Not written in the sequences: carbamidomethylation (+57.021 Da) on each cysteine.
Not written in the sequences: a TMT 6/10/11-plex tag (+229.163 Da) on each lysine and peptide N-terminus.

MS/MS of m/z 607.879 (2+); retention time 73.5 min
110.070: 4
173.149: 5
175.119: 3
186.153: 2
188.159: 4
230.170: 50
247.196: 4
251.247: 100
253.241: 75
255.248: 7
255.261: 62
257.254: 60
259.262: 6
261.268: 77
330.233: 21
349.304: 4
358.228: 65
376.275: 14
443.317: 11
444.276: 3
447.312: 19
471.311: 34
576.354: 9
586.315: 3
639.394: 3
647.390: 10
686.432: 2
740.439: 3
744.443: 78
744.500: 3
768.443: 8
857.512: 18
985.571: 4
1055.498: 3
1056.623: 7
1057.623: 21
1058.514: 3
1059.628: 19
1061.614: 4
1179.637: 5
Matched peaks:
y1 +K 376.275
y2 +A 447.312
y3 +E 576.354
y4 +A 647.390
y5 +P 744.443
b1 +Q 358.228
b2 +L 471.311
b5 +PAE 768.443
a1 330.233
a2 443.317
tag ion 230.170
Suggested sequence: QLPAEAK (high, 99%)
Modified residues: only the fixed ones; Theoretical neutral mass: 1213.7436 Da; Matched intensity: 38%; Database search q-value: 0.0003; Precursor neutral mass: 1213.743 Da; Order taken from the database: none

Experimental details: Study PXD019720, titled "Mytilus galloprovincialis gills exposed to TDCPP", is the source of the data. Sampled organism(s): Mytilus galloprovincialis. The sample: run type: fraction series; material: gills; mixed conditions: control, solvent control (acetone) and TDCPP 10 µg/L at 7 and 28 days; extract: high pH reversed-phase peptide fraction; fraction: fraction 4. The protease here was trypsin. Acquisition was done on LTQ Orbitrap Elite.